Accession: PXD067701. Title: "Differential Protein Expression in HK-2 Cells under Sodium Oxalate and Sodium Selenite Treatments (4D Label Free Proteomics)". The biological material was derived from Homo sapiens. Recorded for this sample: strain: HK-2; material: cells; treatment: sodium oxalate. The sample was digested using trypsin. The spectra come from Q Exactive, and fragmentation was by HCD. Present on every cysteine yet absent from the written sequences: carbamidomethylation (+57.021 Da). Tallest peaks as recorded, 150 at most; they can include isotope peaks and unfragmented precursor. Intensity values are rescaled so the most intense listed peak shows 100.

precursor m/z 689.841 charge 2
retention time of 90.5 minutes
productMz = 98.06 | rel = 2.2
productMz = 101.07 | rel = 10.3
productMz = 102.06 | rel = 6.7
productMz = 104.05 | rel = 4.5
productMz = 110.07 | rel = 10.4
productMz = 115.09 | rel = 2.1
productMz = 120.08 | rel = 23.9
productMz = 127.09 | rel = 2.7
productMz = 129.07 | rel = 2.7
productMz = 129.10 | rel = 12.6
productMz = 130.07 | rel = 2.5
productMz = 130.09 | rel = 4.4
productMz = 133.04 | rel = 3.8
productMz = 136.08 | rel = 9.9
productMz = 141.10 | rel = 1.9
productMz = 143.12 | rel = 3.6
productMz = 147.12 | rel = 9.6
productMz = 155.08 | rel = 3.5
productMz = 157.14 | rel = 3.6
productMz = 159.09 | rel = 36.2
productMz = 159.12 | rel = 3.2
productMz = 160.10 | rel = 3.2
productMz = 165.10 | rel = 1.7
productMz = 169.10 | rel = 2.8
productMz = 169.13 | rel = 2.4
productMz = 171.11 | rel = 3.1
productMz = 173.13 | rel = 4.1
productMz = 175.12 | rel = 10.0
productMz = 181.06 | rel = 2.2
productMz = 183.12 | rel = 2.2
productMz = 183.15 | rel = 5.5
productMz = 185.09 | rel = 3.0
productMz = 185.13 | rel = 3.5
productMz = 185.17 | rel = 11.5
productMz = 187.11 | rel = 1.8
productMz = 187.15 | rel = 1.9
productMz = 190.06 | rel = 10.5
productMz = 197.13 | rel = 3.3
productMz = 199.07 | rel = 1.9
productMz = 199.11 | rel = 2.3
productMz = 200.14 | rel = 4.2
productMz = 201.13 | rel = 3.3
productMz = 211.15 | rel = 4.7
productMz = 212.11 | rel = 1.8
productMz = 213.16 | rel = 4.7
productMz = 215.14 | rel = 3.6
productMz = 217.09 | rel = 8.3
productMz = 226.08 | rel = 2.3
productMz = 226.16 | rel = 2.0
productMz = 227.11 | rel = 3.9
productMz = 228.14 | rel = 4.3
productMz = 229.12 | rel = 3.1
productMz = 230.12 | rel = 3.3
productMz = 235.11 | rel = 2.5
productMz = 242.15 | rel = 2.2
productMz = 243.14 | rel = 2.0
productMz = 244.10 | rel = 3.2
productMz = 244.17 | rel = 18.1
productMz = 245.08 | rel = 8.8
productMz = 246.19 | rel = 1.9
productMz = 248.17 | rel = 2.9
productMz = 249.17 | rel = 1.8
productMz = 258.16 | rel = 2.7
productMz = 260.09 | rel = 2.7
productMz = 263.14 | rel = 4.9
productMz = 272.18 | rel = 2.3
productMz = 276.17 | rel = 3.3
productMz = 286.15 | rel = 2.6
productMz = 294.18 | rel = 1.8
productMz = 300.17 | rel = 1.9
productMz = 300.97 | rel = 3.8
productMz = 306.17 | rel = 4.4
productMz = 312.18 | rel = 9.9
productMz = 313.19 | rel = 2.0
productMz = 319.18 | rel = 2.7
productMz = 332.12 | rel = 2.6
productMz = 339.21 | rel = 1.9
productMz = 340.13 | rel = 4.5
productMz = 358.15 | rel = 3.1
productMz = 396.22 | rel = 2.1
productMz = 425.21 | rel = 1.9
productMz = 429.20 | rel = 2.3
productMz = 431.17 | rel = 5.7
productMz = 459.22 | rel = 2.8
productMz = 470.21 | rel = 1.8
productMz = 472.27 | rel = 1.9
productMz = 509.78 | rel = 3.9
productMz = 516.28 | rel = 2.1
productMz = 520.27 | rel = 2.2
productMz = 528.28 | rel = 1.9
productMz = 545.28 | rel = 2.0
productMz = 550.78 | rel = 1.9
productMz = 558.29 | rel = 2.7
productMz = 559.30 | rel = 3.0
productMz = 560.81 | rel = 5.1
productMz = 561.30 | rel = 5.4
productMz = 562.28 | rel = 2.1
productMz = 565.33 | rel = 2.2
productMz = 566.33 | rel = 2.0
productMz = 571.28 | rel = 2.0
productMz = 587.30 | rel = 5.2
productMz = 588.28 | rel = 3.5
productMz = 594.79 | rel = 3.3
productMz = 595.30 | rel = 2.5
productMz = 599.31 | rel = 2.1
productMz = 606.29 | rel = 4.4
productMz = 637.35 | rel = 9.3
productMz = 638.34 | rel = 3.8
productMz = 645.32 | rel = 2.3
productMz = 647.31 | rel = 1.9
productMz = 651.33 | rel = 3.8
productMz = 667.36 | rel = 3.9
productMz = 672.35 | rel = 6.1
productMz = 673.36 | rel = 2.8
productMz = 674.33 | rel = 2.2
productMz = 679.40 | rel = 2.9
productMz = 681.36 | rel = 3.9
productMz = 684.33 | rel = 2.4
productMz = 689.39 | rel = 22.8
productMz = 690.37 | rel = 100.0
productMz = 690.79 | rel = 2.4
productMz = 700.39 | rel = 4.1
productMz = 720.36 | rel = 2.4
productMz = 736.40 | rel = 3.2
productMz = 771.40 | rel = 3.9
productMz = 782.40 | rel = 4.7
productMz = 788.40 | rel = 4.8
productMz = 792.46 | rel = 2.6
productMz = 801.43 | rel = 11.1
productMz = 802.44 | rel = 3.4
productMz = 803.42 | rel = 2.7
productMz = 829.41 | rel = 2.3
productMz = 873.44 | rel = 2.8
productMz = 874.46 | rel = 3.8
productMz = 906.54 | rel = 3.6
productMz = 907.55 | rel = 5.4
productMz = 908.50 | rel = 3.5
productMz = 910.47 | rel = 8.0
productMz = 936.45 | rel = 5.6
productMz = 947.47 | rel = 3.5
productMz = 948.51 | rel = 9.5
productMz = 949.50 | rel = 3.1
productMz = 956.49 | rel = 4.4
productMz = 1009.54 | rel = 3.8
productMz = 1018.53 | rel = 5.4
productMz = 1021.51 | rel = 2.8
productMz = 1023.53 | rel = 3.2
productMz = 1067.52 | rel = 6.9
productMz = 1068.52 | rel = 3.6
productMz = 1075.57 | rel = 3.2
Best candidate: DEWFTLDEVPK
Confidence: 99%
Could also be: none found
PTMs: none
Calculated mass: 1377.6452 Da
Intensity explained: 22%
Backbone bonds with an ion: 7 of 10
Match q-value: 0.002
Source protein: Extended synaptotagmin-2 (ESYT2, A0FGR8)
Residues: 486-496
Precursor neutral mass: 1377.667 Da
Stretches of unproven order: D1-E2, D7-V9
Ions assigned: [(102.06, "imm. E"), (120.08, "imm. F"), (129.10, "y1-H2O"), (130.09, "y1-NH3"), (147.12, "y1"), (159.09, "imm. W"), (160.10, "imm. W isotope"), (217.09, "a2"), (244.17, "y2"), (245.08, "b2"), (587.30, "y5"), (700.39, "y6"), (801.43, "y7"), (802.44, "y7 isotope"), (948.51, "y8")]